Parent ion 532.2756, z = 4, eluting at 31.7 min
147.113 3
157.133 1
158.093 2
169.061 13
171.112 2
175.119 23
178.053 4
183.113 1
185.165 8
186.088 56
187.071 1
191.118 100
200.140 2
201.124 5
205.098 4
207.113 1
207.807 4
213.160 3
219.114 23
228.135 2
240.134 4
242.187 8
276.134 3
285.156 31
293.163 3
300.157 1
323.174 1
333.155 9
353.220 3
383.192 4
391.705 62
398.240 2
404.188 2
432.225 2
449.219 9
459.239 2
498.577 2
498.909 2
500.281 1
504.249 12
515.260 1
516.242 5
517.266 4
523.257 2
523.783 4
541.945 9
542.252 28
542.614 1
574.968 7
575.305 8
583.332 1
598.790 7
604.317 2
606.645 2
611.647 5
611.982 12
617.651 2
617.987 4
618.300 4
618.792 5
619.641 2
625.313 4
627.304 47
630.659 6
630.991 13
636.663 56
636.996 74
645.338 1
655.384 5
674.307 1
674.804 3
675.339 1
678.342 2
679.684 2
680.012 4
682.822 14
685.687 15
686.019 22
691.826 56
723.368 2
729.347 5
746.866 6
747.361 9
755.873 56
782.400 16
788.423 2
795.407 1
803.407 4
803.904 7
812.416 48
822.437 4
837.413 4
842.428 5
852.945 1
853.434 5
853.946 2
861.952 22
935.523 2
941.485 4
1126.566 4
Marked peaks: 175.119 is y1+, 645.338 is y5+, 323.174 is y5++, 782.400 is y6+, 391.705 is y6++, 449.219 is y7++, 542.252 is y9++, 598.790 is y10++, 627.304 is y11++, 691.826 is y12++, 755.873 is y13++, 504.249 is y13+++, 812.416 is y14++, 541.945 is y14+++, 861.952 is y15++, 574.968 is y15+++, 617.651 is y16+++, 636.663 is y17+++, 685.687 is y18+++, 219.114 is b2+, 276.134 is b3+, 404.188 is b4+, 158.093 is y1-NH3+, 383.192 is y6-NH3++, 618.300 is y11-H2O++, 618.792 is y11-NH3++, 682.822 is y12-H2O++, 746.866 is y13-H2O++, 747.361 is y13-NH3++, 803.407 is y14-H2O++, 803.904 is y14-NH3++, 852.945 is y15-H2O++, 853.434 is y15-NH3++, 191.118 is a2+, 169.061 is EG-H2O internal, 171.112 is GL internal, 185.165 is VL-CO internal, 186.088 is GQ internal, 187.071 is EG internal, 200.140 is QV-CO internal, 205.098 is FG internal, 213.160 is VL internal, 228.135 is QV internal, 242.187 is LK internal, 285.156 is GQV internal, 300.157 is EGL internal, 333.155 is FGQ internal, 398.240 is GQVL internal, 432.225 is FGQV internal, 575.305 is y15+++ isotope, 617.987 is y16+++ isotope, 636.996 is y17+++ isotope, 686.019 is y18+++ isotope
Sequence: AFGQVLKEGLGEDHANRER
Confidence in the match: weak, 50%
Not ruled out: AFGQVLKEGIGEDHANRER - weak, 50%
These differ only by I and L, which have the same mass.

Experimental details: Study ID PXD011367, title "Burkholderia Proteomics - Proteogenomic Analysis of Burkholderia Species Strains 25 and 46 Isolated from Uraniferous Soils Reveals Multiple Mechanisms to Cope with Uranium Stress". Organism(s): Burkholderia sp. H5.7(2011). Sample details: strain: SRS-46; genome: SAMN08567954; material: cells; treatment: untreated (no uranium); dose: 0 µM uranium; time: 1 day; medium: 4 M medium with 0.04% yeast extract. Protease for the digest: trypsin. The instrument in this experiment was Q Exactive.